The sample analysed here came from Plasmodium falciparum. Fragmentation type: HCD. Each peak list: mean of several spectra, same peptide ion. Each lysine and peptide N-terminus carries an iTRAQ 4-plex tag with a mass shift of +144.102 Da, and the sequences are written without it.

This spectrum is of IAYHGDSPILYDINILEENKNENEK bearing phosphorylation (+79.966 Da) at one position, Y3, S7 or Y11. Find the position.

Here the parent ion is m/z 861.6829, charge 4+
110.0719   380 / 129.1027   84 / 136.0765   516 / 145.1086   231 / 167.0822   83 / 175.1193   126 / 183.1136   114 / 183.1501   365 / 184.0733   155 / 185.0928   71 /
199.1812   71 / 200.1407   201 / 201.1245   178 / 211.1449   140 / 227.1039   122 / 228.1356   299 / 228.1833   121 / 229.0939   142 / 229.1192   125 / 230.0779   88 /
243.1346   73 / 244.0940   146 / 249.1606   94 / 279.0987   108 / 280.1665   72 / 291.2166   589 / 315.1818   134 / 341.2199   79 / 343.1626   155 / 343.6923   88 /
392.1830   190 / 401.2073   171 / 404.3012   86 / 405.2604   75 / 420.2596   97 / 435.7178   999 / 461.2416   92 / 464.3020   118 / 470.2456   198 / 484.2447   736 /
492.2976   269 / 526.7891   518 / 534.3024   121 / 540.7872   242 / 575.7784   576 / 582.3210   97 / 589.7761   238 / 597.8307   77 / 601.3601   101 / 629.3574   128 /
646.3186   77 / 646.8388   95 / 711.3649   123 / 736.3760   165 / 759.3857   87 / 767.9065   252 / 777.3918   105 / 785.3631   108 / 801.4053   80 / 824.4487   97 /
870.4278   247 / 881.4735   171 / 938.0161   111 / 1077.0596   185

Modification at S7 explains b4^2 at 315.1818, b6^2 at 401.2073 and b3 at 492.2976; modification at Y3 does not. Checked against b9^2 at 589.7761 and y15^2 at 1077.0596: S7 fits, no fit for Y11. S7 is the modified position, so the peptide reads IAYHGDS[Phospho]PILYDINILEENKNENEK.

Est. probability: 99%
Peak labels:
b7-98^2 435.72
b8-98^2 484.24
y1 291.22
imm. Y 136.08
imm. H 110.07
internal PI-28 183.15
internal IN 228.14
b3 492.30
y10^2 767.91
b7-98 870.43
b9-98^2 540.79
b9^2 589.78
intact tag 145.11
internal IN-28 200.14
internal LYD 392.18
y15^2 1077.06
internal DI-28 201.12
b6^2 401.21
y12^2 881.47
b12-98^2 736.38
internal DIN 343.16
internal EN 244.09
internal PI 211.14
b4^2 315.18
b4 629.36
internal DI 229.12
y9^2 711.36
y3 534.30
a3 464.30
y13^2 938.02
b12^2 785.36
internal YD 279.10
y5 777.39
a4 601.36
y7^2 582.32
y11^2 824.45
y2 420.26
y8^2 646.84
b5^2 343.69
y5-18 759.39
b6 801.41
internal INI 341.22
b10^2 646.32
internal LE 243.13